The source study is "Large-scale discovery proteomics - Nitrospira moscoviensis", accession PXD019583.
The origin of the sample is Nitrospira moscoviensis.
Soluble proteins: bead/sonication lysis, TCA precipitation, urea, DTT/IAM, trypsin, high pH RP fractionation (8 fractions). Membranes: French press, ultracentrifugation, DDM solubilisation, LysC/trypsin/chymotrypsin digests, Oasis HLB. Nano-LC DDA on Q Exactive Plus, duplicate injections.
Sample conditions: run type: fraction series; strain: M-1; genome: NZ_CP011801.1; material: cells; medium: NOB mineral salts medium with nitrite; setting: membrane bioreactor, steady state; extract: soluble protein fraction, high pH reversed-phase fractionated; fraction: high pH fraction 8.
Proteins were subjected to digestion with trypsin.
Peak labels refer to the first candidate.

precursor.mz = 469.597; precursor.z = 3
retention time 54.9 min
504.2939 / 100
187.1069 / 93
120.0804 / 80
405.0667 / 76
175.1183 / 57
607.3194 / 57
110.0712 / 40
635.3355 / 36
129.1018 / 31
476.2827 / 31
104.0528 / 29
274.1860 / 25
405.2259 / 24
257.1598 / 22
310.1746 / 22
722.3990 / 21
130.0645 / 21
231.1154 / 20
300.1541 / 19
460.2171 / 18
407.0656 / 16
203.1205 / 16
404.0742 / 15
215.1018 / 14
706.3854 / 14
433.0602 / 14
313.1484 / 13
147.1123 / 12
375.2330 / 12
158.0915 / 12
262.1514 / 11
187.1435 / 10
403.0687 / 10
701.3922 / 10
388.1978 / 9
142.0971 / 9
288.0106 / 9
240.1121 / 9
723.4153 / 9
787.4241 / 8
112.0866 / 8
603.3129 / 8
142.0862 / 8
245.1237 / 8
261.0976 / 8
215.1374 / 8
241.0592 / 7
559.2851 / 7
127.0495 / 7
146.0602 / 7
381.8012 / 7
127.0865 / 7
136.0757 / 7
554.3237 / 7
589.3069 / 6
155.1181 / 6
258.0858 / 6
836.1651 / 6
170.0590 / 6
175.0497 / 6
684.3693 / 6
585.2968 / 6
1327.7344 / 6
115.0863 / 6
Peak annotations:
M immonium	104.0528
R-NH3 immonium	112.0866
F immonium	120.0804
y1-NH3	158.0915
y1	175.1183
y2-NH3	245.1237
y2	262.1514
int. PSQ	313.1484
y3	375.2330
int. PSQF	460.2171
y4	476.2827
b5	554.3237
int. PSQFV	559.2851
y5-H2O	589.3069
y5	607.3194
b6-NH3	684.3693
b6	701.3922
y6	706.3854
Matches:
* KLPSQFVMTLSR - 99%
Modifications: none
Formula: C63H107N17O17S
Monoisotopic mass: 1405.7752 Da
Matched intensity: 32%
Bonds covered: 7 of 11
Order taken from the database: K1-Q5